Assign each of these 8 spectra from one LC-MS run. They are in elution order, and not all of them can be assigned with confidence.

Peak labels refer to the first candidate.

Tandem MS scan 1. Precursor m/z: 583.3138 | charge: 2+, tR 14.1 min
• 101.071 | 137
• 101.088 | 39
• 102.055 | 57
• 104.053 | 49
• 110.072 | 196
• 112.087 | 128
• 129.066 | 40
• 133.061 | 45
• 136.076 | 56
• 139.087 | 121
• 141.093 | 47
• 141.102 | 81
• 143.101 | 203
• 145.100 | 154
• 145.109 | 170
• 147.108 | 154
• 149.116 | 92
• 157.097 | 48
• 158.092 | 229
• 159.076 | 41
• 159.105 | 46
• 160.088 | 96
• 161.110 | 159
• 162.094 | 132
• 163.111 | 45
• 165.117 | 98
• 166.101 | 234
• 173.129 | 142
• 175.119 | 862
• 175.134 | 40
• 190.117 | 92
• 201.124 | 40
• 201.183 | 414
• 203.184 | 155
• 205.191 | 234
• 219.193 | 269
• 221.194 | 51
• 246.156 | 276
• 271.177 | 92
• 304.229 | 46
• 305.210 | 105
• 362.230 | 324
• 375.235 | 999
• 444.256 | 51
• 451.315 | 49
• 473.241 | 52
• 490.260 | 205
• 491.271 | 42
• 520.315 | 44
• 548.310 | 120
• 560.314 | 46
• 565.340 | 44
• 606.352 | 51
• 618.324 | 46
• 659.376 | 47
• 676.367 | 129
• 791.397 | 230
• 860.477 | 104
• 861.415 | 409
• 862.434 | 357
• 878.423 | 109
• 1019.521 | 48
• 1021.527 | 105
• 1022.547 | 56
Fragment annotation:
* 175.119 = y1 +R
* 375.235 = y3 +SI
* 490.260 = y4 +N(+0.98)
* 618.324 = y5 +Q
* 362.230 = b1 +(+304.21)-G
* 548.310 = b2 +W
* 676.367 = b3 +Q
* 791.397 = b4 +N(+0.98)
* 878.423 = b5 +S
* 158.092 = y1-NH3
* 271.177 = y2-NH3
* 473.241 = y4-NH3
* 861.415 = b5-NH3
* 520.315 = a2
* 173.129 = int. SI-CO
* 201.124 = int. SI
* 101.071 = immonium Q
* 112.087 = immonium R-NH3
* 305.210 = intact tag
Top hit: (+304.21)-GWQN(+0.98)SIR, probability 99%

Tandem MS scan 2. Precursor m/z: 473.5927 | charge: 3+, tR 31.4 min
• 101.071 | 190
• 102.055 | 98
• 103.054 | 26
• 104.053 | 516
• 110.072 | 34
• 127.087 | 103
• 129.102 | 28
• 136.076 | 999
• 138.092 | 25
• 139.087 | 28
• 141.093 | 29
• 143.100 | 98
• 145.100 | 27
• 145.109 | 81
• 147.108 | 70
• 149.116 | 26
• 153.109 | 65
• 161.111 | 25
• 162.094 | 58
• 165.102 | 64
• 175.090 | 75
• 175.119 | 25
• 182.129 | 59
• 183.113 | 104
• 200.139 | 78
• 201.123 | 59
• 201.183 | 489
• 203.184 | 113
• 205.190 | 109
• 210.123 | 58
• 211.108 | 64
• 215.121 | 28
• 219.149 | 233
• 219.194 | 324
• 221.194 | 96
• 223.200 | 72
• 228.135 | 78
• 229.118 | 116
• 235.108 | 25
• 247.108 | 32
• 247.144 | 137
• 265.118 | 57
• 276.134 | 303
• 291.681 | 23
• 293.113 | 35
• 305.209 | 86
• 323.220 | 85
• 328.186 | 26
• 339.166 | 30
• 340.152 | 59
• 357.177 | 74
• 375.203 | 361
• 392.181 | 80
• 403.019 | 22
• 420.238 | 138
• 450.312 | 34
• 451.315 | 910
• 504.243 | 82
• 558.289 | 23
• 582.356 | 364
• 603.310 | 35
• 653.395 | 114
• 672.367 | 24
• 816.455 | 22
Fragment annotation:
* 451.315 = y1 +K(+304.21)
* 582.356 = y2 +M
* 291.681 = y2++
* 653.395 = y3 +A
* 816.455 = y4 +Y
* 247.144 = b2 +VF
* 375.203 = b3 +Q
* 603.310 = b5 +VE
* 219.149 = a2
* 200.139 = int. QV-CO
* 201.123 = int. VE-CO
* 211.108 = int. VE-H2O
* 228.135 = int. QV
* 229.118 = int. VE
* 235.108 = int. YA
* 265.118 = int. EY-CO
* 276.134 = int. FQ
* 293.113 = int. EY
* 339.166 = int. QVE-H2O
* 357.177 = int. QVE
* 392.181 = int. VEY
* 504.243 = int. FQVE
* 101.071 = immonium Q
* 102.055 = immonium E
* 104.053 = immonium M
* 136.076 = immonium Y
* 305.209 = intact tag
Top hit: VFQVEYAMK(+304.21), probability 99%

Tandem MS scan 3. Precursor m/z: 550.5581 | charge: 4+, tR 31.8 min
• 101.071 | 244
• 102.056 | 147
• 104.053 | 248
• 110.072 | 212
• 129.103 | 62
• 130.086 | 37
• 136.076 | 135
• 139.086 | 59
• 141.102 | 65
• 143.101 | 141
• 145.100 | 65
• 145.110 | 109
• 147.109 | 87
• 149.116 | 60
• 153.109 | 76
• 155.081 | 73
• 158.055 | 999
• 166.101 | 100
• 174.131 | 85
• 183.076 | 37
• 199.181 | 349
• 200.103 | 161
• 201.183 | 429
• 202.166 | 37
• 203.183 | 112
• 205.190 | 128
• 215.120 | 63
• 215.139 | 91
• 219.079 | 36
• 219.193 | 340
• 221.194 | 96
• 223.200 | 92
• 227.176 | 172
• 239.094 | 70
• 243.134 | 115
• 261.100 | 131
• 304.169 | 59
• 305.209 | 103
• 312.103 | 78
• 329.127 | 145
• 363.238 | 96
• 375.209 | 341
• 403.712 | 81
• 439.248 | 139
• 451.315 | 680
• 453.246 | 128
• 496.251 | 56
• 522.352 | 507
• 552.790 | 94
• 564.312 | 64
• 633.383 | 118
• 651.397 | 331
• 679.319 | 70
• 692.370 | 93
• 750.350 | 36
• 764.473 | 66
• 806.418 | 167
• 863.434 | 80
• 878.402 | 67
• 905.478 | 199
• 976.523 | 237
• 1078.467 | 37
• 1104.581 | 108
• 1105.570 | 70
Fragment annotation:
* 451.315 = y1 +K(+304.21)
* 522.352 = y2 +A
* 651.397 = y3 +E
* 764.473 = y4 +I
* 227.176 = b2 +IL
* 564.312 = b5 +EAH
* 692.370 = b6 +Q
* 806.418 = b7 +N
* 403.712 = b7++
* 905.478 = b8 +V
* 453.246 = b8++
* 976.523 = b9 +A
* 1104.581 = b10 +Q
* 552.790 = b10++
* 633.383 = y3-H2O
* 199.181 = a2
* 101.071 = immonium Q
* 102.056 = immonium E
* 104.053 = immonium M
* 110.072 = immonium H
* 305.209 = intact tag
Top hit: ILEAHQNVAQMSLIEAK(+304.21), probability 99%

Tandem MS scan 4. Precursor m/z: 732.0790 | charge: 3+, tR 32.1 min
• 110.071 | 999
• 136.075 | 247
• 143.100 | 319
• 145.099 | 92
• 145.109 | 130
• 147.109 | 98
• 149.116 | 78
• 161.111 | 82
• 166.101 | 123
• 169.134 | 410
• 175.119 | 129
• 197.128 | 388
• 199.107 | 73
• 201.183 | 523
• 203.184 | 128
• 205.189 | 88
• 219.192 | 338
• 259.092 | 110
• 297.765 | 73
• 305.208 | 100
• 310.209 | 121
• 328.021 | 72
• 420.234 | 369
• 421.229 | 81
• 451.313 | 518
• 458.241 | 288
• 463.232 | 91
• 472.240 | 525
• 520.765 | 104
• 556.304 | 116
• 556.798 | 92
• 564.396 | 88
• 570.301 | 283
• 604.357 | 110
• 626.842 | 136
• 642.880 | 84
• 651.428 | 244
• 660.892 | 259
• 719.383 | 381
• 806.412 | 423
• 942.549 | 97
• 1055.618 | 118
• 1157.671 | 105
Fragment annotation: -
Top hit: not identified

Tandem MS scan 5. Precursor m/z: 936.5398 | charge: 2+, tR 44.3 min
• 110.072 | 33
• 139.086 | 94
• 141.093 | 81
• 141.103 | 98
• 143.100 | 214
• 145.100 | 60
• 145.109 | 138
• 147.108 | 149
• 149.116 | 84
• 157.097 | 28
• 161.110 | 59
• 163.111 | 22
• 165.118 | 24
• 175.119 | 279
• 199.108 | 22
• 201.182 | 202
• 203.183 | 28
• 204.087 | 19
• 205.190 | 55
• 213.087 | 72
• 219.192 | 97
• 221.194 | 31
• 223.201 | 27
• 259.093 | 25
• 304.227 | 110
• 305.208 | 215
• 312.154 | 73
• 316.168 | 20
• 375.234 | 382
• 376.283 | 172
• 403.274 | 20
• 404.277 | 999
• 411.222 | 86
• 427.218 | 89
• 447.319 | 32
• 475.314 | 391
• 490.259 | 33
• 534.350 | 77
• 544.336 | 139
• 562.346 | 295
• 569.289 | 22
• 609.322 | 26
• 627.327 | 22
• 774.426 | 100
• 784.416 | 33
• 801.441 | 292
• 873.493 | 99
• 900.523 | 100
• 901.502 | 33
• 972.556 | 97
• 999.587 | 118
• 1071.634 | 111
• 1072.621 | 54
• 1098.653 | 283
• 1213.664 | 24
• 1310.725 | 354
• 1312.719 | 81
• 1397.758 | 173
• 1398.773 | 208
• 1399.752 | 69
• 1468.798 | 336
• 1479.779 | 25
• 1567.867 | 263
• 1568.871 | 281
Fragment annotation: -
Top hit: unknown

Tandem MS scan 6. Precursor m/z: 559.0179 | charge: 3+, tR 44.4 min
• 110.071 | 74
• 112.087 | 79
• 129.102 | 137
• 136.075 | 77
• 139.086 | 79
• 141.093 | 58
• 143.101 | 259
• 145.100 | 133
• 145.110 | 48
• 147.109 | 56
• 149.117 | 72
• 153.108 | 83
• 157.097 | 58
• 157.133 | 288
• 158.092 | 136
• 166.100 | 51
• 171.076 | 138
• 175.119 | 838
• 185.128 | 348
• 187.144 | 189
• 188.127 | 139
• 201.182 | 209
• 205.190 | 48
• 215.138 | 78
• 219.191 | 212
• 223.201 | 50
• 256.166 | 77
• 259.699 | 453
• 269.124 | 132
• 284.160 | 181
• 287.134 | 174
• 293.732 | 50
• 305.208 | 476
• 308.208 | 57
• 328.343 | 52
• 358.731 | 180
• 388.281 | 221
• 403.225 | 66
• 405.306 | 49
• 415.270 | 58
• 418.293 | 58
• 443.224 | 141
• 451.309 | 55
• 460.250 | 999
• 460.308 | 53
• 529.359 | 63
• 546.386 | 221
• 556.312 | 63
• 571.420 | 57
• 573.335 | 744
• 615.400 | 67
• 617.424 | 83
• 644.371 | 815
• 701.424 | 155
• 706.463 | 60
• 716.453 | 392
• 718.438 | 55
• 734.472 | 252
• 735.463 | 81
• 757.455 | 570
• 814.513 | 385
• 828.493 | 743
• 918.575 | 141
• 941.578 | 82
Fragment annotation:
* 175.119 = y1 +R
* 403.225 = y3 +VE
* 460.250 = y4 +G
* 573.335 = y5 +L
* 644.371 = y6 +A
* 757.455 = y7 +L
* 828.493 = y8 +A
* 941.578 = y9 +I
* 546.386 = b2 +(+304.21)-KL
* 734.472 = b4 +ST
* 158.092 = y1-NH3
* 287.134 = y2-NH3
* 443.224 = y4-NH3
* 556.312 = y5-NH3
* 529.359 = b2-NH3
* 308.208 = b3-H2O++
* 716.453 = b4-H2O
* 358.731 = b4-H2O++
* 415.270 = b5-H2O++
* 129.102 = int. GV-CO
* 157.097 = int. GV
* 157.133 = int. IA-CO
* 185.128 = int. IA
* 187.144 = int. TI-CO
* 215.138 = int. TI
* 256.166 = int. ALA
* 112.087 = immonium R-NH3
Top hit: (+304.21)-KLSTIALALGVER, probability 80%; or K(+304.21)LSTIALALGVER, probability 15%

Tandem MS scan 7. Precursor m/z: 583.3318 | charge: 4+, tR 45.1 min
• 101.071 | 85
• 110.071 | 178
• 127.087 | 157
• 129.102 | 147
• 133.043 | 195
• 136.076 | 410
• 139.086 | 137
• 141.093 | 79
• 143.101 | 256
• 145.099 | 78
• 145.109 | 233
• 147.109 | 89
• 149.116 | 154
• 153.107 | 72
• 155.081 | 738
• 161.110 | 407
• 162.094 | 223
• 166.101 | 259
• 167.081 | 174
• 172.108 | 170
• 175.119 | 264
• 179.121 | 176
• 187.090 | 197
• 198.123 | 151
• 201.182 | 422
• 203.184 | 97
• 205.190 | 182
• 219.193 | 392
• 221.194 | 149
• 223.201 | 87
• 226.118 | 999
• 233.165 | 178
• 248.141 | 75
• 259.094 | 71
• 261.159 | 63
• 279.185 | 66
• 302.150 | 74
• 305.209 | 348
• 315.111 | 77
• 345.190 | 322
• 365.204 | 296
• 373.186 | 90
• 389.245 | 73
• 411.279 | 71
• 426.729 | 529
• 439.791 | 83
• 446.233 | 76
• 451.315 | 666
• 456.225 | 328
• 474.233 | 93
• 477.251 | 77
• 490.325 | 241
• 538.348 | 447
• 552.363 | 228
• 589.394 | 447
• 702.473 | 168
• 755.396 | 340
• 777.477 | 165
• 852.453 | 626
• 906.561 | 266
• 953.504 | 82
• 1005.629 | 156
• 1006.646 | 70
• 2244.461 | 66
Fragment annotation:
* 451.315 = y1 +K(+304.21)
* 538.348 = y2 +S
* 755.396 = y4 +GC(+57.02)
* 852.453 = y5 +P
* 426.729 = y5++
* 953.504 = y6 +T
* 477.251 = y6++
* 490.325 = b2 +K(+304.21)G
* 589.394 = b3 +V
* 702.473 = b4 +L
* 906.561 = b6 +FG
* 1005.629 = b7 +V
* 261.159 = y2-NH3++
* 226.118 = int. PGA
* 315.111 = int. PGC(+57.02)
* 373.186 = int. PGAF
* 474.233 = int. PGAFT
* 133.043 = immonium C(cam)
* 305.209 = intact tag
Top hit: K(+304.21)GVLFGVPGAFTPGC(+57.02)SK(+304.21), probability 98%

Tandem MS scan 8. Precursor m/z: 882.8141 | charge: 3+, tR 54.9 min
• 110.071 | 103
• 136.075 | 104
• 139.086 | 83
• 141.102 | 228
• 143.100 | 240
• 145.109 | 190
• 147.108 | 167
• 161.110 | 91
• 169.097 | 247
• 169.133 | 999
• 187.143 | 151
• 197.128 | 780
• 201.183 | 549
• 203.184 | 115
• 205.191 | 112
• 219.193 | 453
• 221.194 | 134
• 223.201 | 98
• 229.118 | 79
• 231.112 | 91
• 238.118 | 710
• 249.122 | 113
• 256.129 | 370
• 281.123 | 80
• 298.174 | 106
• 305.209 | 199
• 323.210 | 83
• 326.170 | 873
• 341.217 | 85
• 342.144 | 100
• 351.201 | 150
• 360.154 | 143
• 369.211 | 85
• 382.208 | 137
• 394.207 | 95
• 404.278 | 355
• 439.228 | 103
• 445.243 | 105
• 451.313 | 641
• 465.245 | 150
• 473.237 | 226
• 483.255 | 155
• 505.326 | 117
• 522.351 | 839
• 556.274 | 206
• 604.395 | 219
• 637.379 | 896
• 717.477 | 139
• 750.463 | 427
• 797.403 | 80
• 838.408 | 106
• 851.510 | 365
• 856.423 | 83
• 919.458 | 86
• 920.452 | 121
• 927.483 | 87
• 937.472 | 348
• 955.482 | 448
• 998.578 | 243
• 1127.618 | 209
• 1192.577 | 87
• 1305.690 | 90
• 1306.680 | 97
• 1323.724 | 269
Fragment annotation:
* 451.313 = y1 +K(+304.21)
* 522.351 = y2 +A
* 637.379 = y3 +D
* 750.463 = y4 +I
* 851.510 = y5 +T
* 998.578 = y6 +F
* 1127.618 = y7 +E
* 1323.724 = y9 +PV
* 483.255 = b6
* 856.423 = b10
* 955.482 = b11 +V
* 505.326 = y2-NH3
* 465.245 = b6-H2O
* 838.408 = b10-H2O
* 937.472 = b11-H2O
* 1192.577 = b14-H2O
* 1305.690 = b15-H2O
* 927.483 = a11
* 238.118 = int. PAS-H2O
* 256.129 = int. PAS
* 298.174 = int. SLP
* 326.170 = int. PVE
* 369.211 = int. PASL
* 382.208 = int. PGLN
* 473.237 = int. PVEF
* 305.209 = intact tag
Top hit: ASGPGLNTTGVPASLPVEFTIDAK(+304.21), probability 90%

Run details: Peptides were generated by digestion with trypsin. Instrument used: Q Exactive.